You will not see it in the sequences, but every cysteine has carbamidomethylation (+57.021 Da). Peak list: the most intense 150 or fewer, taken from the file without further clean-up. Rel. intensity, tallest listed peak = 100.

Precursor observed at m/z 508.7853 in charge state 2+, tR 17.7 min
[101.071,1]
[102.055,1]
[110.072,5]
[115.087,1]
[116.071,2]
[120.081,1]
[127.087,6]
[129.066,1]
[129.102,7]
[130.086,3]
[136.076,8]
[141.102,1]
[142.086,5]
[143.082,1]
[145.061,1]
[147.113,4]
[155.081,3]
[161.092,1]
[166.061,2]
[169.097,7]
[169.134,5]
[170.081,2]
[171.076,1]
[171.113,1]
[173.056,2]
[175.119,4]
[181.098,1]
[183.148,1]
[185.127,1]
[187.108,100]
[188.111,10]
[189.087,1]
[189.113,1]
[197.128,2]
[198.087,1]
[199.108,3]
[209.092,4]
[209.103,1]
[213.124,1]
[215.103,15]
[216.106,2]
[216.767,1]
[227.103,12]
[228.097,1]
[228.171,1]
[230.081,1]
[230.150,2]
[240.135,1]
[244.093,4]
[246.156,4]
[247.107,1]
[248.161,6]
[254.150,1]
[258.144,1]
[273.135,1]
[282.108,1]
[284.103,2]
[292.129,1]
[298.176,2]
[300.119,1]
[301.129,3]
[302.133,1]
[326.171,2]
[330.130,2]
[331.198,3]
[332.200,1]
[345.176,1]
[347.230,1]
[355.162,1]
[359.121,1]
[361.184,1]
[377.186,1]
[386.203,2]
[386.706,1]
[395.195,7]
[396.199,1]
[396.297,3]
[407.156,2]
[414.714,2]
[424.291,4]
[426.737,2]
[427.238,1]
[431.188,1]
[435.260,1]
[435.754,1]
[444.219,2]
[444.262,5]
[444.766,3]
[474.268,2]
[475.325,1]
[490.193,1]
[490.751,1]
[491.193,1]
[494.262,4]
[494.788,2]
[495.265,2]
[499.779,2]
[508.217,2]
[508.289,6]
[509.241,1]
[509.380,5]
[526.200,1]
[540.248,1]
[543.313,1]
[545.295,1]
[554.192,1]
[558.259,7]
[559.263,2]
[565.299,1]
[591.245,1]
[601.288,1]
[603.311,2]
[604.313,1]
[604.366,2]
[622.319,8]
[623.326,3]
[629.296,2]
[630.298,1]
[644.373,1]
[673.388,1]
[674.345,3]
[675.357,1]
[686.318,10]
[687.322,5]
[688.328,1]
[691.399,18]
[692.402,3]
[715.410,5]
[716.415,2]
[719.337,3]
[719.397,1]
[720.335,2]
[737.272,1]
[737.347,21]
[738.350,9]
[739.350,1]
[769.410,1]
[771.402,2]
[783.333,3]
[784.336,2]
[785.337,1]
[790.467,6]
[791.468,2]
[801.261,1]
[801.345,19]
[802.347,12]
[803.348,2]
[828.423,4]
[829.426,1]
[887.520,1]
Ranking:
  [+27.9949]-TPVSEKVTK	highly likely, 85%
Calculated monoisotopic mass: 1015.5550 Da | Precursor error: +1.1 ppm | Backbone bonds with an ion: 8 of 8 | Taxon: Bos taurus | Measured neutral mass: 1015.556 Da | Residues whose order the peaks leave open: none
Peak labels: 102.055 is a1+ | 129.102 is y1-H2O+ | 130.086 is y1-NH3+ | 147.113 is y1+ | 199.108 is a2+ | 209.092 is b2-H2O+ | 227.103 is b2+ | 230.150 is y2-H2O+ | 248.161 is y2+ | 298.176 is a3+ | 326.171 is b3+ | 347.230 is y3+ | 395.195 is b4-H2O+ | 396.199 is b4-H2O+ isotope | 435.260 is y8-H2O++ | 435.754 is y8-NH3++ | 444.262 is y8++ | 444.766 is y8++ isotope | 475.325 is y4+ | 499.779 is prec-H2O++ | 604.366 is y5+ | 673.388 is y6-H2O+ | 691.399 is y6+ | 692.402 is y6+ isotope | 769.410 is b7+ | 790.467 is y7+ | 791.468 is y7+ isotope | 887.520 is y8+

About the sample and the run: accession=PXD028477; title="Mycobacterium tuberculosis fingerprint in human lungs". The study's record names Homo sapiens and Mycobacterium tuberculosis H37Rv. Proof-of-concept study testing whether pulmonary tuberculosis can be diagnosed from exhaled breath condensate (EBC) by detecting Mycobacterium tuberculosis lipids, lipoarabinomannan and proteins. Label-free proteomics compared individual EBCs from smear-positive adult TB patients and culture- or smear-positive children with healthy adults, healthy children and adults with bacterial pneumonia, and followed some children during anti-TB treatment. Experimental condition: material: exhaled breath condensate; extract: total protein, trypsin digest. Enzymatic digestion was performed using trypsin. MS used: Q Exactive HF-X.